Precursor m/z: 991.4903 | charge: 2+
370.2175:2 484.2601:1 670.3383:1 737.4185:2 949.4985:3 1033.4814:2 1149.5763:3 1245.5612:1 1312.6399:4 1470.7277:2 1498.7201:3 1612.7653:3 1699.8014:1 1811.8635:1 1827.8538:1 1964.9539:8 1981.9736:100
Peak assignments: prec 1981.9736, b12 1312.6399, b13 1498.7201, b9 949.4985, b14 1612.7653, b11 1149.5763, y8 1033.4814, b7 737.4185, y3 370.2175, a13 1470.7277, b15 1699.8014, y10 1245.5612, y15 1811.8635, b16 1827.8538, y4 484.2601, y5 670.3383
Match: AVTELGR[Label:13C(6)15N(4)]PDAEYWNSQK[Label:13C(6)15N(2)] (99%)
Modified residues: a heavy SILAC label on R7 and a heavy SILAC label on K17
Precursor mass error: +0.0 ppm
Backbone bonds with an ion: 9 of 16
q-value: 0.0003
Neutral mass: 1980.966 Da

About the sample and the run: The sample was sourced from Homo sapiens. Proteolysis: trypsin. Analysis was carried out on Orbitrap Fusion Lumos. Fragment peaks have been charge-reduced to 1+ wherever their charge could be determined.